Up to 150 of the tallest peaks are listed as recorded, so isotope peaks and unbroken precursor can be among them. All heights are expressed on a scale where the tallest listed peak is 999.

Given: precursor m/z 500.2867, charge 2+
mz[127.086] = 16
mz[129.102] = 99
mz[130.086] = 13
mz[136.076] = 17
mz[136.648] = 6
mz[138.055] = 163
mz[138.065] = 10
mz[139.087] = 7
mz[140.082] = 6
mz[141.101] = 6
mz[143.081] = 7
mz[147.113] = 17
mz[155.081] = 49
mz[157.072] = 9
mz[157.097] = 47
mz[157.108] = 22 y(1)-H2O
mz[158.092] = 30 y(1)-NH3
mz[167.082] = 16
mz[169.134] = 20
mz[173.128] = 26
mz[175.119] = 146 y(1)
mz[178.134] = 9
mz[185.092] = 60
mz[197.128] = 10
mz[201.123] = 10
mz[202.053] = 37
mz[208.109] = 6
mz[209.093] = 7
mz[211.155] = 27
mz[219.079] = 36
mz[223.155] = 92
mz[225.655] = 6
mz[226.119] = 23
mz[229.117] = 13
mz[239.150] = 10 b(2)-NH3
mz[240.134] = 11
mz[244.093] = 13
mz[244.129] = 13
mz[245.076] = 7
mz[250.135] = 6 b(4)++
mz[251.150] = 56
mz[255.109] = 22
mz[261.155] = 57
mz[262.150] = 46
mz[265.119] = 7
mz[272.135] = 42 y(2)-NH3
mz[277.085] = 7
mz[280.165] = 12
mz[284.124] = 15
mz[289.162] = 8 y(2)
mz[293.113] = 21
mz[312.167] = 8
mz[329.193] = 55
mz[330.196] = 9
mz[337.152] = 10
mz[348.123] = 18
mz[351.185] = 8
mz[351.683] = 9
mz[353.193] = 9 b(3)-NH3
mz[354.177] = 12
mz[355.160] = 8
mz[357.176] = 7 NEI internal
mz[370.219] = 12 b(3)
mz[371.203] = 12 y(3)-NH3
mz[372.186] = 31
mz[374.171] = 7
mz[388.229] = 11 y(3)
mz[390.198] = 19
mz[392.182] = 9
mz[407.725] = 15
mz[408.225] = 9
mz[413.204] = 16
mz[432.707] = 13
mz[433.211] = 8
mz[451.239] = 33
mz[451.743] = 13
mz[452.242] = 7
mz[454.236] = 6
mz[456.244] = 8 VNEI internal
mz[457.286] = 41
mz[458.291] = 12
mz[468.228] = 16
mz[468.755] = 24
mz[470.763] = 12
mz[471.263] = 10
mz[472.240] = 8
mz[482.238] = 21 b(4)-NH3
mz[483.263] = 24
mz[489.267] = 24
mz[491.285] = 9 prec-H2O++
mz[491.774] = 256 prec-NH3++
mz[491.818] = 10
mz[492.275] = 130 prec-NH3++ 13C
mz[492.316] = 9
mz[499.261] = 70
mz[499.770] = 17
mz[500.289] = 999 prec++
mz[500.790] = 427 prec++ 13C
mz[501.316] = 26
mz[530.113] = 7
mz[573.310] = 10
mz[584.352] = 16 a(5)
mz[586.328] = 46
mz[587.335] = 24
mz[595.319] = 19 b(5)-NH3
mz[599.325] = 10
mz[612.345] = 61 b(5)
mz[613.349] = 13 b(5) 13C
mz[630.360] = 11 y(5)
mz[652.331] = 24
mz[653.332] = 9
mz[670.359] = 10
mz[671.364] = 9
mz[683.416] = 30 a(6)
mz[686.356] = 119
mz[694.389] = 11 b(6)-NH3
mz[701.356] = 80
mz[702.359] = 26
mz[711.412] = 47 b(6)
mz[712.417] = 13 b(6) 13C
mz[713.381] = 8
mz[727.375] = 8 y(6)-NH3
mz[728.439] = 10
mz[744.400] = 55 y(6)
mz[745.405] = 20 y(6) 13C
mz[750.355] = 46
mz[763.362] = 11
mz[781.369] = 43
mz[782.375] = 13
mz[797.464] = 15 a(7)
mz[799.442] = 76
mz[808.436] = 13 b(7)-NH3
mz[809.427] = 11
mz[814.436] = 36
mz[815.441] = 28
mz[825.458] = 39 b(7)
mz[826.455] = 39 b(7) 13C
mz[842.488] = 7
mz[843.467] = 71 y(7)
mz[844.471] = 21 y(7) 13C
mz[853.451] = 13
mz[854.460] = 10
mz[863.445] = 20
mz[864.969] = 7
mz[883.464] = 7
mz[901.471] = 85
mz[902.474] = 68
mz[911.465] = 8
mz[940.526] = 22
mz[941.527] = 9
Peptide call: RVNEIVNR (prob. 99%)
Mods: none
Molecular formula: C41H74N16O13
Calculated monoisotopic mass: 998.5621 Da
Precursor mass error: -3.3 ppm
Backbone bonds with an ion: 7 of 7
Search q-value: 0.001
Taxon: Marchantia polymorpha
Measured neutral mass: 998.559 Da

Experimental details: The sample material stems from Marchantia polymorpha. enzyme=trypsin. Which instrument and fragmentation? Orbitrap Exploris 480 and HCD.